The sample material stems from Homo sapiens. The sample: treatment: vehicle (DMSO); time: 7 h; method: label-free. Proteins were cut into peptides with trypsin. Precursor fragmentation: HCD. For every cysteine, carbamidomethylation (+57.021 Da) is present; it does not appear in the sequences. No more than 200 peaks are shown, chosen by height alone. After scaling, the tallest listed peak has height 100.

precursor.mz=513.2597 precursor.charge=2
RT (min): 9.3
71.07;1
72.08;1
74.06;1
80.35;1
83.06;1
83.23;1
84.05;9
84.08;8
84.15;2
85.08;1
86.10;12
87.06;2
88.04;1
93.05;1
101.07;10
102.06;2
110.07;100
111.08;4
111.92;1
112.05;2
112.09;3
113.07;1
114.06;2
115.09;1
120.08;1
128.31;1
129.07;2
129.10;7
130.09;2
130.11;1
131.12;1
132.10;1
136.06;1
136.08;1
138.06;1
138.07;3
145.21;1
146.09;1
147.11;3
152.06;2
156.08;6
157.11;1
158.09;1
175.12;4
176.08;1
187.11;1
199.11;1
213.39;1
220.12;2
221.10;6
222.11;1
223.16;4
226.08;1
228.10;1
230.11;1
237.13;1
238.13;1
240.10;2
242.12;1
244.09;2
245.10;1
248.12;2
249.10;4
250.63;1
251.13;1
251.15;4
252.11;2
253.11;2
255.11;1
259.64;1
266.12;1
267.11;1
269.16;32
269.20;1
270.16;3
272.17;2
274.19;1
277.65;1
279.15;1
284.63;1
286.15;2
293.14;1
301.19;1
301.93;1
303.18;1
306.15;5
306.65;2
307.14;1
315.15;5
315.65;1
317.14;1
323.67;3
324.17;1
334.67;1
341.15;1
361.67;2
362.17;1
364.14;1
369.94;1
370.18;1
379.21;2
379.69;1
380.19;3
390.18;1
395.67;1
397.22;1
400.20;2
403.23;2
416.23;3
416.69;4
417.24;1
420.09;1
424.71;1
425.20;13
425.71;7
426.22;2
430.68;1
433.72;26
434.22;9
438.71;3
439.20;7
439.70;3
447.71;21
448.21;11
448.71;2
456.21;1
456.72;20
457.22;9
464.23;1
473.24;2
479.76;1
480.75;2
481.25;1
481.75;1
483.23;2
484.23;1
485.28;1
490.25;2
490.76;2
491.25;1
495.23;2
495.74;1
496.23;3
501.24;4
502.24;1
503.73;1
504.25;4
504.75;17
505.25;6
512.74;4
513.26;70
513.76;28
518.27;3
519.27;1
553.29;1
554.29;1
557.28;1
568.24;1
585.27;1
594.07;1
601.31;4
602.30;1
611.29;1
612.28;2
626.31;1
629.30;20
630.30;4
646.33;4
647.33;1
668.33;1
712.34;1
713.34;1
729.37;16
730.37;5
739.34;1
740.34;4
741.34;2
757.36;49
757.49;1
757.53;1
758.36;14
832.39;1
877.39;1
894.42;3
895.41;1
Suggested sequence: RENTQQHI (0.98)
Molecular formula: C41H68N16O15
Calculated monoisotopic mass: 1024.5050 Da
Error: -0.2 ppm
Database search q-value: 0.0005
Source protein: Cathepsin G (CTSG, P08311)
Protein positions: 82-89
Taxon: Homo sapiens
Measured neutral mass: 1024.505 Da
Peak labels:
132.10  y1
269.16  y2
397.22  y3
286.15  b2
400.20  b3
501.24  b4
629.30  b5
315.15  b5++
757.36  b6
894.42  b7
447.71  b7++
251.15  y2-H2O
380.19  y3-NH3
483.23  b4-H2O
242.12  b4-H2O++
611.29  b5-H2O
612.28  b5-NH3
306.15  b5-H2O++
740.34  b6-NH3
370.18  b6-H2O++
877.39  b7-NH3
438.71  b7-H2O++
439.20  b7-NH3++
473.24  a4
601.31  a5
729.37  a6
504.75  p-NH3++
513.26  p++
226.08  internal EN-H2O
230.11  internal TQ
238.13  internal QH-CO
244.09  internal EN
266.12  internal QH
495.23  internal TQQH
74.06  T immonium
84.05  E-H2O immonium
86.10  L/I immonium
87.06  N immonium
101.07  Q immonium
102.06  E immonium
110.07  H immonium
112.09  R-NH3 immonium
111.08  H immonium 13C
245.10  internal EN 13C
270.16  y2 13C
315.65  b5++ 13C
448.21  b7++ 13C
502.24  b4 13C
505.25  p-NH3++ 13C
513.76  p++ 13C
630.30  b5 13C
730.37  a6 13C
741.34  b6-NH3 13C
758.36  b6 13C